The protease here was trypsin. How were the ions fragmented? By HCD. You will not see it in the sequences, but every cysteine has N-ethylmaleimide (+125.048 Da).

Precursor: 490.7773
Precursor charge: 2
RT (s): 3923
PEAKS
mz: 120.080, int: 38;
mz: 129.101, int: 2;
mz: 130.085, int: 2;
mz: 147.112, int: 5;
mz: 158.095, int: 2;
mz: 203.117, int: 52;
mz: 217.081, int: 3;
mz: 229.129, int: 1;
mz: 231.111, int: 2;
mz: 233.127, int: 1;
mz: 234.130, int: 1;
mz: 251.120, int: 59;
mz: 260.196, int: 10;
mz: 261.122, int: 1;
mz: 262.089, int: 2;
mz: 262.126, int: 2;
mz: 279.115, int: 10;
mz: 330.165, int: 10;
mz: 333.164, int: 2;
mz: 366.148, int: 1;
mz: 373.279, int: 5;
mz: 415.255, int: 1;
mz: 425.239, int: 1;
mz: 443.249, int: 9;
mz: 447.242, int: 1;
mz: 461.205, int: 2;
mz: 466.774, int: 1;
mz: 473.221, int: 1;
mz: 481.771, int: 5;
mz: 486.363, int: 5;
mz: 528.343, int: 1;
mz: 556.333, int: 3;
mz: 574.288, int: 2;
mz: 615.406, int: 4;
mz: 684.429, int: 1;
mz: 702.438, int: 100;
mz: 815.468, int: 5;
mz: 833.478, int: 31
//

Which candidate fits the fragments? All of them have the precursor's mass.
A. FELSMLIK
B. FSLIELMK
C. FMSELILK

Candidate C, FMSELILK. Match counts for b and y ions: 4 for A, 2 for B and 9 for C.

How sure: 0.99
Interpreted peaks:
imm. F	120.080
y1-H2O	129.101
y1-NH3	130.085
y1	147.112
SE internal	217.081
a2	251.120
y2	260.196
b2	279.115
SEL internal	330.165
b3	366.148
y3	373.279
SELI internal	443.249
MSEL internal	461.205
prec-H2O^2	481.771
y4	486.363
y5	615.406
y6-H2O	684.429
y6	702.438
y7-H2O	815.468
y7	833.478